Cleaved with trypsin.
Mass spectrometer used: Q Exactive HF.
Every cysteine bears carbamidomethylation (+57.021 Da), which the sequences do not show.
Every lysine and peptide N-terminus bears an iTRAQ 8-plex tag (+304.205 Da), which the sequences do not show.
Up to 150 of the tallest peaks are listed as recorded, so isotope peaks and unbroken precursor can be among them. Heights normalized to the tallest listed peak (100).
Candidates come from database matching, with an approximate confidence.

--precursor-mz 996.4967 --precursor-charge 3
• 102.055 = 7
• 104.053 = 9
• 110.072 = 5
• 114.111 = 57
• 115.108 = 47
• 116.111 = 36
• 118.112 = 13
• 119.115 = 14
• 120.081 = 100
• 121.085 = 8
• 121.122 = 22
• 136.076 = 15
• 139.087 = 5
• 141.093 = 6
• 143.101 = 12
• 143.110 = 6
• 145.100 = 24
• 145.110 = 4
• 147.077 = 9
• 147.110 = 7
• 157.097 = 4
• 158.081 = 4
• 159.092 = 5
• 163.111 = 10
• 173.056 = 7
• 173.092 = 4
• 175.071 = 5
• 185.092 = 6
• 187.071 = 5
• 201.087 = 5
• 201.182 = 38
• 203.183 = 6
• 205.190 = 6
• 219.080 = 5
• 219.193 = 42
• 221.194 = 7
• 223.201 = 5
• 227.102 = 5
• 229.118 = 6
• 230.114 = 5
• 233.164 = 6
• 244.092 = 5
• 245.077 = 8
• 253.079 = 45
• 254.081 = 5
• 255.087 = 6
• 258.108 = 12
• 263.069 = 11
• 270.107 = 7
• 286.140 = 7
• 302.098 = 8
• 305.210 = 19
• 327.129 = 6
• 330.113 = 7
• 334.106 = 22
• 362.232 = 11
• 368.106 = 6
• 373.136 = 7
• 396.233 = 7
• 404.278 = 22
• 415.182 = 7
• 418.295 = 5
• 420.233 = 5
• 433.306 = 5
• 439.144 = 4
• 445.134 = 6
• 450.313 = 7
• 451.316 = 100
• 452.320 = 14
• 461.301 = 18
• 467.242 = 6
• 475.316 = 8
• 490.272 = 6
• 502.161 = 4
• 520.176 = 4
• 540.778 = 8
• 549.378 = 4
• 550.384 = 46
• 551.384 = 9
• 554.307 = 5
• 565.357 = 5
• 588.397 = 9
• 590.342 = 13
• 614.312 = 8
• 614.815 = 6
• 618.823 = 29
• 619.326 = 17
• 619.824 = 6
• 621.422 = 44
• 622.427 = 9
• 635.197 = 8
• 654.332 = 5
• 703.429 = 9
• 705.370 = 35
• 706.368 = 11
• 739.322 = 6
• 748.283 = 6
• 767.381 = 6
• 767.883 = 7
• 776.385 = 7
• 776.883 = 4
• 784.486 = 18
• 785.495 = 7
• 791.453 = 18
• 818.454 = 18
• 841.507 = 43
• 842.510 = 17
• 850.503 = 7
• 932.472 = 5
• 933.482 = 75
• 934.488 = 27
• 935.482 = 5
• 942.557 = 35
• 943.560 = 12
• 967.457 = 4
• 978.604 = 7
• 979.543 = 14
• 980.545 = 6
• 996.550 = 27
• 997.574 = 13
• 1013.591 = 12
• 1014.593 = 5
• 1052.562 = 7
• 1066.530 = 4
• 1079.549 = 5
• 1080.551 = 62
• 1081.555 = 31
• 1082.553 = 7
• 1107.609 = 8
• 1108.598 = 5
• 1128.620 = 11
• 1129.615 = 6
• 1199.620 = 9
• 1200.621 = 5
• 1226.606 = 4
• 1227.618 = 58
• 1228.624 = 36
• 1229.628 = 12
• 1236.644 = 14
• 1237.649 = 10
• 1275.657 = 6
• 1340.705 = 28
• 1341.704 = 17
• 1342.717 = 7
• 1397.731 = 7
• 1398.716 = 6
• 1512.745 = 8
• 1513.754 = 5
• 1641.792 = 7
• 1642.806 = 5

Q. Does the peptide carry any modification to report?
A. Affirmative: oxidation on M14.

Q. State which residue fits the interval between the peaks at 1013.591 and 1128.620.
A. The two peaks differ by 115.029; this matches aspartate (D), residue mass 115.027.

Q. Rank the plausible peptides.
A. GVEDLDFFIGDEAM(+15.99)DATGYAVK [99%]

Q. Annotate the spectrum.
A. immonium E 102.055, immonium M 104.053, reporter 114.111, reporter 115.108, reporter 116.111, reporter 118.112, reporter 119.115, reporter 121.122, immonium Y 136.076, int(GD) 173.056, int(AT) 173.092, int(DA) 187.071, int(EA) 201.087, int(AM(+15.99)) 219.080, int(VE) 229.118, int(ATG) 230.114, int(ED) 245.077, int(M(+15.99)D) 263.069, int(IGD) 286.140, int(GDE) 302.098, cleaved tag 305.210, int(AM(+15.99)D) 334.106, b1 362.232, int(GDEA) 373.136, int(IGDE) 415.182, a2 433.306, y1 451.316, y1 isotope 452.320, b2 461.301, y2 550.384, y2 isotope 551.384, b3 590.342, y3 621.422, y3 isotope 622.427, b4 705.370, b4 isotope 706.368, y4 784.486, y4 isotope 785.495, b5 818.454, y5 841.507, y5 isotope 842.510, b6 933.482, b6 isotope 934.488, y6 942.557, y6 isotope 943.560, y7 1013.591, y7 isotope 1014.593, b7 1080.551, b7 isotope 1081.555, b7 2nd isotope 1082.553, y8 1128.620, y8 isotope 1129.615, a8 1199.620, a8 isotope 1200.621, b8 1227.618, b8 isotope 1228.624, b8 2nd isotope 1229.628, y9 1275.657, b9 1340.705, b9 isotope 1341.704, b9 2nd isotope 1342.717, b10 1397.731, b11 1512.745, b11 isotope 1513.754, b12 1641.792, b12 isotope 1642.806